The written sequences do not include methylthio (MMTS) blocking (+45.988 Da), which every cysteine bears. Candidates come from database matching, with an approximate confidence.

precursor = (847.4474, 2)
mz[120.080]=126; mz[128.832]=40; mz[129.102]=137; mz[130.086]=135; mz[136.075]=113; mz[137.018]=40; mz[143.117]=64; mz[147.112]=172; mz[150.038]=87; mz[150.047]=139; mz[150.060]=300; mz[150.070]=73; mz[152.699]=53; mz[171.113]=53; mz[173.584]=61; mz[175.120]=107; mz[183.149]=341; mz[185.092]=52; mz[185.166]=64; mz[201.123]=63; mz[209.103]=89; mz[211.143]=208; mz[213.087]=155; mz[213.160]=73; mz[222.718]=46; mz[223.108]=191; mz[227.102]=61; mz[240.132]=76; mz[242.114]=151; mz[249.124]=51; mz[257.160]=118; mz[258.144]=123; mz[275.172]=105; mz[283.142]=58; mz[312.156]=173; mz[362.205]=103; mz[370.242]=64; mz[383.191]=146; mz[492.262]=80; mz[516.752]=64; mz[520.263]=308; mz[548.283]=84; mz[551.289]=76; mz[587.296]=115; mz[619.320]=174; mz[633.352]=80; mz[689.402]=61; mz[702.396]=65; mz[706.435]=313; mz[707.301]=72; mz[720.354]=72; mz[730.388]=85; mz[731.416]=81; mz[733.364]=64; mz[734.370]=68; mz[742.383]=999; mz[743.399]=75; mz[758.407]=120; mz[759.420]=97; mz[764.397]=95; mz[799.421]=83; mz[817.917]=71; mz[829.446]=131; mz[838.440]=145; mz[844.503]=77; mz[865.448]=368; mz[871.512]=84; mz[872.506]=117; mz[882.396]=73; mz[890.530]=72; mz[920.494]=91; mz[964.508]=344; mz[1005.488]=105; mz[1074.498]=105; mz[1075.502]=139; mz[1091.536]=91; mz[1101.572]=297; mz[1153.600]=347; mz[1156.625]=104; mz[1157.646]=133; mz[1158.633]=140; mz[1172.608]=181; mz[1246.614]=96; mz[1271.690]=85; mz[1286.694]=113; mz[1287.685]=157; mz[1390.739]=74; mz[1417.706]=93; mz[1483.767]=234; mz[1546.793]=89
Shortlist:
  PLPDVAHVTMLSASQK [99%]
Mods: none
Chemical formula: C74H124N20O23S
Error: -3.9 ppm
Cleavages seen: 12 of 15
From protein: Cytochrome c oxidase subunit 4 isoform 1, mitochondrial (Cox4i1, P19783)
Position in protein: 45-60
Termini: one end was not made by the enzyme
Stretches of unproven order: P1-L2, P3-D4, S12-A13
Peak labels: 129.102 = y1-H2O; 130.086 = y1-NH3; 143.117 = int VA-CO; 147.112 = y1; 171.113 = int VA; 183.149 = a2; 185.092 = int PD-CO; 201.123 = int VT; 209.103 = int AH; 211.143 = b2; 213.087 = int PD; 257.160 = y2-H2O; 258.144 = y2-NH3; 275.172 = y2; 312.156 = int PDV; 362.205 = y3; 383.191 = int PDVA; 520.263 = y5; 551.289 = y10^2+; 619.320 = int PDVAHV; 633.352 = y6; 702.396 = a7; 730.388 = b7; 733.364 = y14-H2O^2+; 742.383 = y14^2+; 764.397 = y7; 829.446 = b8; 838.440 = p-H2O^2+; 865.448 = y8; 964.508 = y9; 1101.572 = y10; 1156.625 = b11-H2O; 1172.608 = y11; 1271.690 = y12; 1483.767 = y14

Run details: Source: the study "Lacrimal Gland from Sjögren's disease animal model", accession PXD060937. Origin (species): Mus musculus. Recorded for this sample: material: lacrimal gland; strain: BALB/c; health: healthy control; time: 38 weeks of age; extract: urea lysate, S-Trap tryptic digest. Digestion was done with trypsin. Fragmentation by HCD; spectra measured on Orbitrap Fusion ETD.